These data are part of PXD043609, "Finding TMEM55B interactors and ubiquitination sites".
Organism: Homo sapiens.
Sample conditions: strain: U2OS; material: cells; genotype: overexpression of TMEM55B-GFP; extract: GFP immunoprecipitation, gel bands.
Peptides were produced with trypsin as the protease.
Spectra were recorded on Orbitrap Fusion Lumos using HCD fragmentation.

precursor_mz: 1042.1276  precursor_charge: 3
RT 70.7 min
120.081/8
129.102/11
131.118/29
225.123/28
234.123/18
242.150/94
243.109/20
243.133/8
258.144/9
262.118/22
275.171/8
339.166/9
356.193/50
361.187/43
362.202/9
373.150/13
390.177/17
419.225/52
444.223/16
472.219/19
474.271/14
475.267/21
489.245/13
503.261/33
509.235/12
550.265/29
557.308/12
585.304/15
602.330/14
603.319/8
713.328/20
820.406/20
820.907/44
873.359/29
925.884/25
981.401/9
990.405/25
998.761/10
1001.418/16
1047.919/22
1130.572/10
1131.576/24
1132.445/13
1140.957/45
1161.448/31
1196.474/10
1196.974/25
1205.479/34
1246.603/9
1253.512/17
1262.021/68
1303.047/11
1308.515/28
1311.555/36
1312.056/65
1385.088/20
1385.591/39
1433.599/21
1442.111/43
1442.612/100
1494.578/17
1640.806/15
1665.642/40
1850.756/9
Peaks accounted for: 275.171 (y(2) +QK), 362.202 (y(3) +S), 419.225 (y(4) +G), 550.265 (y(5) +M), 713.328 (y(6) +Y), 873.359 (y(7) +C(+57.02)), 1001.418 (y(8) +Q), 1161.448 (y(9) +C(+57.02)), 1308.515 (y(10) +F), 1494.578 (y(12) +GE), 1665.642 (y(14) +GN), 1850.756 (y(16) +GK), 925.884 (y(16) 2+), 990.405 (y(17) 2+ +E), 1047.919 (y(18) 2+ +D), 1140.957 (y(19) 2+ +W), 1205.479 (y(20) 2+ +E), 1262.021 (y(21) 2+ +L), 1311.555 (y(22) 2+ +V), 1385.088 (y(23) 2+ +F), 1442.111 (y(24) 2+ +N), 242.150 (b(2) +IQ), 356.193 (b(3) +N), 503.261 (b(4) +F), 602.330 (b(5) +V), 129.102 (y(1)-H2O), 258.144 (y(2)-NH3), 981.401 (y(17)-H2O 2+), 1132.445 (y(19)-NH3 2+), 1196.474 (y(20)-H2O 2+), 1196.974 (y(20)-NH3 2+), 1253.512 (y(21)-NH3 2+), 1303.047 (y(22)-NH3 2+), 1433.599 (y(24)-NH3 2+), 225.123 (b(2)-NH3), 339.166 (b(3)-NH3), 585.304 (b(5)-NH3), 475.267 (a(4)), 234.123 (int. NF-CO), 243.109 (int. QN), 243.133 (int. LE), 262.118 (int. NF), 361.187 (int. NFV), 390.177 (int. QNF), 474.271 (int. NFVL), 489.245 (int. QNFV), 120.081 (imm. F), 1312.056 (y(22) 2+ M+1), 1385.591 (y(23) 2+ M+1), 1442.612 (y(24) 2+ M+1)
Proposed sequence: IQNFVLEWDEGKGNGEFC(+57.02)QC(+57.02)YMGSQK
Assignment confidence: secure, 99%
PTMs: carbamidomethylation on C18 and carbamidomethylation on C20 | Theoretical neutral mass: 3123.3525 Da | Error: +2.7 ppm | Intensity explained: 85% | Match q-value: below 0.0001 | Protein match: Fibronectin type-III domain-containing protein 3A (FNDC3A, Q9Y2H6) | Taxon: Homo sapiens | Observed mass: 3123.361 Da